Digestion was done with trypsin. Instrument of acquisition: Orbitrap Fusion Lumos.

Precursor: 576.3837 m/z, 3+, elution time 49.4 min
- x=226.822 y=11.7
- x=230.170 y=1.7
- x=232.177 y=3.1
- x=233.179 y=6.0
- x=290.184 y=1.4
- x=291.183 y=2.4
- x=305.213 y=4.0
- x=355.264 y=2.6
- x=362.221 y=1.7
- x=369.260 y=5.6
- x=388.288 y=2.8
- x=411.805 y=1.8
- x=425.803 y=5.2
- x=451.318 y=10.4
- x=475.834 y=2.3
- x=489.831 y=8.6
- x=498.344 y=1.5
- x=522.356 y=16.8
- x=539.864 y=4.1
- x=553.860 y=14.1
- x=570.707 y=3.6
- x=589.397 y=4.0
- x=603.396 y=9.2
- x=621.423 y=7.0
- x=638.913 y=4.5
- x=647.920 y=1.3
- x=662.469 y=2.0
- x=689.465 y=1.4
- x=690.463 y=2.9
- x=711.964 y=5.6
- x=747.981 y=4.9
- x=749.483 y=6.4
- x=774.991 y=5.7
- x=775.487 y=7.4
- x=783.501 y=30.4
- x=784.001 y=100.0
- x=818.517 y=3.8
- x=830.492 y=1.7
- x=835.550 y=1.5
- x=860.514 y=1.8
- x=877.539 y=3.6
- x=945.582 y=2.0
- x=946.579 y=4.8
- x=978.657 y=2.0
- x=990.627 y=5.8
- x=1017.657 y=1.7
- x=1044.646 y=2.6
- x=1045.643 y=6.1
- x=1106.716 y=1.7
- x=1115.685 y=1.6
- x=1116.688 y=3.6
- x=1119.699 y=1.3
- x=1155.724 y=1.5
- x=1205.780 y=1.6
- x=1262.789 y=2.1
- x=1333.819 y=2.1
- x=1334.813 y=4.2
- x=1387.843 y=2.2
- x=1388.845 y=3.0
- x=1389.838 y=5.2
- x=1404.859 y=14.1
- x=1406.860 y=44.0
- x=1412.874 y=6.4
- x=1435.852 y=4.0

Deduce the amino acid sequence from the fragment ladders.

At charge 3+, a precursor m/z of 576.3837 gives a neutral mass of 1726.129 Da.

y fragments, read from the C-terminus, starting with one water and one proton (19.018):
y1 451.318: +432.300 = K(+304.21)
y2 522.356: +71.038 = A
y3 621.423: +99.067 = V
y4 749.483: +128.060 = Q
y5 877.539: +128.056 = Q
y6 990.627: +113.088 = L/I
From the final y ion to the whole peptide (MH+): 736.51 = K(+304.21) with the terminal +304.21

We read the b series from the N-terminus, starting from a proton (1.007):
b 978.657: +977.650 = a stretch that the mass alone does not identify
b 1106.716: +128.059 = Q
b 1205.780: +99.064 = V
From: last b ion; to: whole peptide (MH+ - H2O); difference: 503.35 = a gap (could be A + K(+304.21), in either order)

Matched to (+304.21)-K(+304.21)LQQVAK(+304.21), 1726.129 Da calc. These steps cannot tell L from I.

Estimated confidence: 0.99
Peak labels:
522.356 y2
553.860 b4++
451.318 y1
603.396 b5++
489.831 b3++
621.423 y3
749.483 y4
990.627 y6
369.260 b1++
425.803 b2++
638.913 b6++
305.213 cleaved tag
877.539 y5
570.707 parent-NH3+++
978.657 b3
860.514 y5-NH3
1106.716 b4
1205.780 b5